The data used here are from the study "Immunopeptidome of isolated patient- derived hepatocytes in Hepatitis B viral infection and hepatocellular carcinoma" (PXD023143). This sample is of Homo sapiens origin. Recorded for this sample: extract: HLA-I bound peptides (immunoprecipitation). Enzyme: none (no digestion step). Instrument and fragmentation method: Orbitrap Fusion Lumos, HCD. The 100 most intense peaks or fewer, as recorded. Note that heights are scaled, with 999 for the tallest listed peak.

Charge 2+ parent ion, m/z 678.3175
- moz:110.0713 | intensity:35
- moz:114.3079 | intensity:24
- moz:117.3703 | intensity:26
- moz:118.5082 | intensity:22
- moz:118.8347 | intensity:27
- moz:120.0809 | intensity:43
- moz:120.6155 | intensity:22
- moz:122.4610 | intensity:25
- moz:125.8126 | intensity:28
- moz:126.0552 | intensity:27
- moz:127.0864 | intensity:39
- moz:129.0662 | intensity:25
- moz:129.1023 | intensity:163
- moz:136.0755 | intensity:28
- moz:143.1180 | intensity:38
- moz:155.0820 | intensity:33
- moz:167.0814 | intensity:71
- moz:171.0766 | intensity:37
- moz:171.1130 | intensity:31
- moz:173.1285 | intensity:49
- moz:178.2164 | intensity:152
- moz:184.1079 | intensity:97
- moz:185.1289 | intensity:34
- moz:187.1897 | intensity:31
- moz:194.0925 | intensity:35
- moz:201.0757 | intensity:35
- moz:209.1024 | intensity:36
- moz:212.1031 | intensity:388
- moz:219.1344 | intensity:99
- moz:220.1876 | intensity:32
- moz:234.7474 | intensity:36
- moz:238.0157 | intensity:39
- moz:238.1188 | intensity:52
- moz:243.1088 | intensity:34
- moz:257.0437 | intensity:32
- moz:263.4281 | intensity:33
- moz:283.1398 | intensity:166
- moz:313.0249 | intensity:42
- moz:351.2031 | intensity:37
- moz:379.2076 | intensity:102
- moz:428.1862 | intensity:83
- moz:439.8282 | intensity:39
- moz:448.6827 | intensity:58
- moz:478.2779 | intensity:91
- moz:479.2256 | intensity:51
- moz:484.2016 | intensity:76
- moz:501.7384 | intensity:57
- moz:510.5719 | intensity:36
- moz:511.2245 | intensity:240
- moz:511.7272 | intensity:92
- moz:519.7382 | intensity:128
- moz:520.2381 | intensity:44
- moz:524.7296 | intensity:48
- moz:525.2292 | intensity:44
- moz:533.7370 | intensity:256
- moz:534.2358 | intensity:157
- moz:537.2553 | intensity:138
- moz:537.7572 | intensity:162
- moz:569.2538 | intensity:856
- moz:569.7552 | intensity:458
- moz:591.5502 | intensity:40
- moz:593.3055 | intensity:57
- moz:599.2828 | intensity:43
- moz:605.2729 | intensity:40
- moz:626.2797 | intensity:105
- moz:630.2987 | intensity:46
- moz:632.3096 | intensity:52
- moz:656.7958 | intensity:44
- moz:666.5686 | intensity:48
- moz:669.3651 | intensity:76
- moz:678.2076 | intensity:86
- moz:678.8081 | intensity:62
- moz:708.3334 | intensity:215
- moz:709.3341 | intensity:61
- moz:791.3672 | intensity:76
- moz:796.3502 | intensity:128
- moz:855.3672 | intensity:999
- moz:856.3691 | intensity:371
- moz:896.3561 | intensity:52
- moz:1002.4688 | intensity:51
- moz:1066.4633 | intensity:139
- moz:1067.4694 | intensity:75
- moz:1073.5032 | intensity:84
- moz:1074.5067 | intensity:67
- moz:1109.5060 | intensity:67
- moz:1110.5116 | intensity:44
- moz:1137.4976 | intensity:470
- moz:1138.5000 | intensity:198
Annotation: 110.07 -> imm H, 143.12 -> a2, 171.11 -> b2, 184.11 -> int(PN-CO), 185.13 -> int(AL), 209.10 -> int(AH), 212.10 -> int(PN), 219.13 -> y2, 283.14 -> int(PNA), 379.21 -> b4, 428.19 -> b8^2+, 478.28 -> b5, 524.73 -> b10-H2O^2+, 525.23 -> b10-H2O^2+ M+1, 533.74 -> b10^2+, 534.24 -> b10^2+ M+1, 569.25 -> b11^2+, 569.76 -> b11^2+ M+1, 593.31 -> b6, 630.30 -> y6-H2O, 708.33 -> b7, 709.33 -> b7 M+1, 791.37 -> b8-CH4SO, 855.37 -> b8, 856.37 -> b8 M+1, 1002.47 -> b10-CH4SO, 1066.46 -> b10, 1067.47 -> b10 M+1, 1073.50 -> b11-CH4SO, 1074.51 -> b11-CH4SO M+1, 1109.51 -> a11, 1110.51 -> a11 M+1, 1137.50 -> b11, 1138.50 -> b11 M+1
Peptide call: AVAHVDDM[Oxidation]PNALS (confidence 99%)
Mods: oxidation on M8
Intensity explained: 66%
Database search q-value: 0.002
Order not shown by the fragments: A1-V2, A3-H4, P9-N10, L12-S13